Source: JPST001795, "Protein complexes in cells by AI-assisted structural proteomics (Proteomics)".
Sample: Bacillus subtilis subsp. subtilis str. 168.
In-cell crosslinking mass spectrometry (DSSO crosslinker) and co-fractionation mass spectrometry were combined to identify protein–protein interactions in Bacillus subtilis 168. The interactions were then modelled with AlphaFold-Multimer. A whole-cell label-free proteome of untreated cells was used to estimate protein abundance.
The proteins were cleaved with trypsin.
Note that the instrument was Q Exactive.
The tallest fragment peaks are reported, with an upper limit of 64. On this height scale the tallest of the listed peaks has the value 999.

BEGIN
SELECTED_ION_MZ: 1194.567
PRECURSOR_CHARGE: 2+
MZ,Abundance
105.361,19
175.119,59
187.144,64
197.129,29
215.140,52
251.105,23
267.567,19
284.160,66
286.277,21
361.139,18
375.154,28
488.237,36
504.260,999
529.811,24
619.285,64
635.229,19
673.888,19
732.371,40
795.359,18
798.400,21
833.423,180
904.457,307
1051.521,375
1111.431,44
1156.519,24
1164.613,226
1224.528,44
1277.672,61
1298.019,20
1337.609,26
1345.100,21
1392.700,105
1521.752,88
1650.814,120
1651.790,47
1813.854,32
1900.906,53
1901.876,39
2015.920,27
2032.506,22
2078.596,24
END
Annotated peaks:
- y1, 175.119
- a2, 187.144
- b2-18, 197.129
- b2, 215.140
- internal-SY, 251.105
- b3-18, 284.160
- internal-TSAD, 375.154
- b5, 488.237
- y4, 504.260
- y5, 619.285
- y6, 732.371
- y7, 833.423
- y8, 904.457
- y9, 1051.521
- b10, 1111.431
- y10, 1164.613
- b11, 1224.528
- y11, 1277.672
- b12, 1337.609
- y12, 1392.700
- y13, 1521.752
- y14, 1650.814
- y15, 1813.854
- y16, 1900.906
- y17, 2015.920
Putative IDs:
1) LTSADSYEEDLLFATLDPMTR, firm, 99%
Mods: none
Bonds covered: 16 of 20
From protein: GTPase HflX (hflX, P94478)
Protein positions: 220-240
Taxon: Bacillus subtilis
Order not fixed by the main ion series: L1-T2, S3-A4, P18-T20